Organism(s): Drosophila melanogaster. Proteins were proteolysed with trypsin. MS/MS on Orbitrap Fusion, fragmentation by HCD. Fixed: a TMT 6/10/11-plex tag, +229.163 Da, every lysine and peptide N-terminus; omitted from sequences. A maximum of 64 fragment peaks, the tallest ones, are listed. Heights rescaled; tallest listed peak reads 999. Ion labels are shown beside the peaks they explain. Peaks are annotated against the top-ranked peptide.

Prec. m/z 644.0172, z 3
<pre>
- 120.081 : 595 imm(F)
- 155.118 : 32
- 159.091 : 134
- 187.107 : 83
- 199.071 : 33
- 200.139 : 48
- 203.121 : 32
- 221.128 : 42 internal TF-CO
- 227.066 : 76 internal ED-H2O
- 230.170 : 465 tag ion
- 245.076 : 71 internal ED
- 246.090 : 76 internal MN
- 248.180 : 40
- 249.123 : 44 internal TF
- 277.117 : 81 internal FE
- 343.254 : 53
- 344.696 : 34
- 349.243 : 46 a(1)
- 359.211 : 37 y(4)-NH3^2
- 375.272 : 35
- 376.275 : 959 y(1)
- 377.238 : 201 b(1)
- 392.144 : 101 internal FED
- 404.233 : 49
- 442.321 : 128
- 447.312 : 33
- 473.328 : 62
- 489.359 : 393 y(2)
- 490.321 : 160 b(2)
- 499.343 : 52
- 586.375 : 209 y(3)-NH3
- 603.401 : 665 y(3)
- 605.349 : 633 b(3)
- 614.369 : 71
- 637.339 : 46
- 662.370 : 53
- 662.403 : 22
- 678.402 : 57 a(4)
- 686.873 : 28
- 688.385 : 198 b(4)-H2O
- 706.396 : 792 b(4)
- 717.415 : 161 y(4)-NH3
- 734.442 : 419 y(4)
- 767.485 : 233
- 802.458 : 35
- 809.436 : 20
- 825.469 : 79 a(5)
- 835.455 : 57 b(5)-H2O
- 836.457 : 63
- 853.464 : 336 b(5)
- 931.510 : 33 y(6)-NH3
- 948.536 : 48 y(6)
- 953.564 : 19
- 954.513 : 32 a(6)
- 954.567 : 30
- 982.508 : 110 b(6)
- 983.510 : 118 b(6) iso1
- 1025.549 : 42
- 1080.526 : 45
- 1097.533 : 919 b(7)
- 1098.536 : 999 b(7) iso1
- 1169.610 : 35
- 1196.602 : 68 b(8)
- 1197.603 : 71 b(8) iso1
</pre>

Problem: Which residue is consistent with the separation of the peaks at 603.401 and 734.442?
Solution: The gap amounts to 131.041; the matching residue is methionine (M) at residue mass 131.040.

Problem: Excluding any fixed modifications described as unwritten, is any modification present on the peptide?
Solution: No, none to report.

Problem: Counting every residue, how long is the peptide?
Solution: It has 12 residues.

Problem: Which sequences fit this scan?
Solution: FLDTFEDVMNLK
Confidence: 99%

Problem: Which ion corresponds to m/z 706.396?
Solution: mz=706.396; ion=b(4); description=the first 4 residues (FLDT), charge 1+

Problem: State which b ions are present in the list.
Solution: b1, b2, b3, b4, b5, b6, b7 and b8.

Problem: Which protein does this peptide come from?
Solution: Zinc finger protein ZPR1 (Zpr1, Q9W379), residues 387 to 398.